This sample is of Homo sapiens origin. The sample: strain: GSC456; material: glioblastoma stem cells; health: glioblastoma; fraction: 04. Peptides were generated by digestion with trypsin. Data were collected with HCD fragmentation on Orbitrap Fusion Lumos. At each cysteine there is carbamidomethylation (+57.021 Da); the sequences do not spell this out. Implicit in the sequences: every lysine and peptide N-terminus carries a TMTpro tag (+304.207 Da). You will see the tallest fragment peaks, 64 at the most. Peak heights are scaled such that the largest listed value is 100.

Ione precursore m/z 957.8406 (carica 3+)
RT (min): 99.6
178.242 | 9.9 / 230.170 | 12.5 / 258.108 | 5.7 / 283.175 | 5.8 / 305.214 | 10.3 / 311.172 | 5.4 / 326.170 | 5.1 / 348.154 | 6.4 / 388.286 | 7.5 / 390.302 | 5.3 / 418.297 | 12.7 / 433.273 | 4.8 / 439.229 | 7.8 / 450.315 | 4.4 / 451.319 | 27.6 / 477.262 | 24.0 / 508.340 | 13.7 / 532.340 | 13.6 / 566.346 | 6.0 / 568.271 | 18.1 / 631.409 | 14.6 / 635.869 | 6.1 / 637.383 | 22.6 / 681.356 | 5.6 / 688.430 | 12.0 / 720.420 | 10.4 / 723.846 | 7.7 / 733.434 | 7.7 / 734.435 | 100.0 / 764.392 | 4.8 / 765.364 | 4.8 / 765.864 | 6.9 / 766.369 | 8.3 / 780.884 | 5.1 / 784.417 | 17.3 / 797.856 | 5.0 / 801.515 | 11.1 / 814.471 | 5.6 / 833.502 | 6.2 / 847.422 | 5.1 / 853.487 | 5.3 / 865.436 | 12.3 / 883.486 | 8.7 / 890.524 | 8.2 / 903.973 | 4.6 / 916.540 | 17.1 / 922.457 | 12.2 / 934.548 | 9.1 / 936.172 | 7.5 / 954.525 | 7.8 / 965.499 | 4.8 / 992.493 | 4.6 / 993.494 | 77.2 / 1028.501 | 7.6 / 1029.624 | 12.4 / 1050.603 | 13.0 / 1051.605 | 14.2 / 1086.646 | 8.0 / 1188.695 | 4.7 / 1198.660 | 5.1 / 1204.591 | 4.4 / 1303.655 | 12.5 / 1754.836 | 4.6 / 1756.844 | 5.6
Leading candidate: GDW(+15.99)SVGAPGGVQEITYTVPADK [0.75]
Precursor neutral mass: 2870.500 Da
Peak assignments: y1 (451.32), y2 (566.35), y3 (637.38), y4 (734.44), y5 (833.50), y6 (934.55), y8 (1198.66), b2 (477.26), b4 (766.37), b5 (865.44), b6 (922.46), b7 (993.49), b10 (1204.59), b11 (1303.66), y6-H2O (916.54), b5-H2O (847.42), a7 (965.50), internal-QE (258.11), internal-PGGV (311.17), internal-PGGVQ (439.23), internal-PGGVQE (568.27), cleaved tag (305.21)